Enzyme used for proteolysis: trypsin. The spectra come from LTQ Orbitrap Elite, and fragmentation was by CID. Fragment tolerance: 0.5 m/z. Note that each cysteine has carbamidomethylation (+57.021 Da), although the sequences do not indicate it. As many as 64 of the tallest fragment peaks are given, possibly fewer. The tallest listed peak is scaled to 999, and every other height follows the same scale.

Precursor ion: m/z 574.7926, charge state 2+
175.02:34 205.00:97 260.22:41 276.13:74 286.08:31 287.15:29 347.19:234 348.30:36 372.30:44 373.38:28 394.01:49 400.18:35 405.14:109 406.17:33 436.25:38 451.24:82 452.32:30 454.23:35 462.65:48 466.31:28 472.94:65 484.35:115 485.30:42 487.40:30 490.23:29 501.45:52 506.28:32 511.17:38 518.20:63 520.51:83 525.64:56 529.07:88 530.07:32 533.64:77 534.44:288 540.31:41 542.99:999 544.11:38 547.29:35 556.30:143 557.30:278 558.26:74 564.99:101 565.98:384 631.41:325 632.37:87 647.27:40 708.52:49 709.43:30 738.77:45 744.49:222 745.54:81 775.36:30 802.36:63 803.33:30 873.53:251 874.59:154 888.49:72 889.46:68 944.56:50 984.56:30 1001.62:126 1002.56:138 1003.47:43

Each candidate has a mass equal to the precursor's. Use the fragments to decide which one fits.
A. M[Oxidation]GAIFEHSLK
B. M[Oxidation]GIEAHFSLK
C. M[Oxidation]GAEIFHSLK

The answer is C. How many b and y ions match? 13 for A, 12 for B and 18 for C.

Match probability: 99%
Assigned peaks: 205.00 [b2] | 260.22 [y2] | 276.13 [b3] | 347.19 [y3] | 405.14 [b4] | 406.17 [b4 13C] | 466.31 [y4-H2O] | 472.94 [y8++] | 484.35 [y4] | 485.30 [y4 13C] | 490.23 [a5] | 518.20 [b5] | 565.98 [precursor-H2O++] | 631.41 [y5] | 632.37 [y5 13C] | 647.27 [b6-H2O] | 744.49 [y6] | 745.54 [y6 13C] | 802.36 [b7] | 803.33 [b7 13C] | 873.53 [y7] | 874.59 [y7 13C] | 889.46 [b8] | 944.56 [y8] | 1001.62 [y9] | 1002.56 [b9] | 1003.47 [b9 13C]